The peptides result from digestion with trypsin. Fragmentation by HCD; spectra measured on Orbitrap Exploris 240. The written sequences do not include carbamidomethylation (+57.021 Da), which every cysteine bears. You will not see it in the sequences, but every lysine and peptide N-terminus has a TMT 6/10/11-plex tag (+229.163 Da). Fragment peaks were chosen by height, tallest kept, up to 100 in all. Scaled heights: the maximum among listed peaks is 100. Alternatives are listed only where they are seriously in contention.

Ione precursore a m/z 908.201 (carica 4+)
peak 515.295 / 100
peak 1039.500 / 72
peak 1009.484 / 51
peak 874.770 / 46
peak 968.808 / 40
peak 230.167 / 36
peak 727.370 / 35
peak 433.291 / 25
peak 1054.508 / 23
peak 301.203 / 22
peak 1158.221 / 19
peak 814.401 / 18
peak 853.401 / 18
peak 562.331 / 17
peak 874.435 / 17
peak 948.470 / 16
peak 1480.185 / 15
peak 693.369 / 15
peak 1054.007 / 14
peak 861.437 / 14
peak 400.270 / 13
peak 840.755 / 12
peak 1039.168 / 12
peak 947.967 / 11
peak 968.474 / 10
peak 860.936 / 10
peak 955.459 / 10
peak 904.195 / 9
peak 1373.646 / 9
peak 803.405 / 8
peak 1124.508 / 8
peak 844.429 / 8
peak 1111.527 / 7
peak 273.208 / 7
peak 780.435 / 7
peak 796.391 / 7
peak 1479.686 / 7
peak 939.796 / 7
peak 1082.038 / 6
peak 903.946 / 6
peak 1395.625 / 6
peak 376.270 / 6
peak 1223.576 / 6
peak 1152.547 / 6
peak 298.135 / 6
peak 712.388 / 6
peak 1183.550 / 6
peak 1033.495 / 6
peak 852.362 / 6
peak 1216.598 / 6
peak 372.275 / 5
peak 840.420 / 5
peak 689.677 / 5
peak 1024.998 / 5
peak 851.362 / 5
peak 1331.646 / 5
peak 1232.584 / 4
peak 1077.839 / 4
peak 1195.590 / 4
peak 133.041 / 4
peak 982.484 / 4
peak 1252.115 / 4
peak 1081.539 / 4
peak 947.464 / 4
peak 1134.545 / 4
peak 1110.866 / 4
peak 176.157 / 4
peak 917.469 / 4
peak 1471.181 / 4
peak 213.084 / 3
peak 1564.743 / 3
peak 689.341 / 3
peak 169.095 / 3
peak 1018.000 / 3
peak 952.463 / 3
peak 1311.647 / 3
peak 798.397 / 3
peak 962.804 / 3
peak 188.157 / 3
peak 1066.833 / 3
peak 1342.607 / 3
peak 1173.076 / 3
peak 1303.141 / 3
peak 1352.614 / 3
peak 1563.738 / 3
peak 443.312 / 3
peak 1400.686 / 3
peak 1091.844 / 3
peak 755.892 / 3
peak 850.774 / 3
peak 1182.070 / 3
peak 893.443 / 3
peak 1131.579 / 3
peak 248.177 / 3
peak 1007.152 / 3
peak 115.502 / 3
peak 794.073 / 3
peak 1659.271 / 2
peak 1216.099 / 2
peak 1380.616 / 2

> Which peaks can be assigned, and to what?
376.270 = y1, 433.291 = y2, 562.331 = y3, 693.369 = y4, 853.401 = y5, 952.463 = y6, 1009.484 = y7, 1124.508 = y8, 1223.576 = y9, 1352.614 = y10, 860.936 = y13(2+), 982.484 = y15(2+), 1018.000 = y16(2+), 840.420 = y21(3+), 968.474 = y25(3+), 1039.168 = y27(3+), 301.203 = b1, 400.270 = b2, 515.295 = b3, 727.370 = b5, 814.401 = b6, 1111.527 = b9, 798.397 = b14(2+), 955.459 = b17(2+), 689.341 = b18(3+), 874.435 = b23(3+), 893.443 = b24(3+), 1216.099 = y20-NH3(2+), 796.391 = b6-H2O, 1024.998 = b18-NH3(2+), 1081.539 = b19-NH3(2+), 1195.590 = b21-NH3(2+), 273.208 = a1, 372.275 = a2, 903.946 = precursor-NH3(4+), 169.095 = int. PA, 213.084 = int. DP, 298.135 = int. PAE, 133.041 = immonium C(cam), 230.167 = tag ion, 689.677 = b18(3+) iso1, 840.755 = y21(3+) iso1, 861.437 = y13(2+) iso1, 874.770 = b23(3+) iso1, 904.195 = precursor-NH3(4+) iso1, 1082.038 = b19-NH3(2+) iso1, 1216.598 = y20-NH3(2+) iso1

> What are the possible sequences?
- AVDPDSPAEASGLRAQDRIVEVN[Deamidated]GVCMEGK | high

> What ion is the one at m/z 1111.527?
m/z 1111.527 is assigned as b9, that is, the first 9 residues (AVDPDSPAE), charge 1+.

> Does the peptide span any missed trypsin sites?
Missed after R14 and R18; count 2.

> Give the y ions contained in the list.
y1, y2, y3, y4, y5, y6, y7, y8, y9, y10, y13, y15, y16, y21, y25 and y27.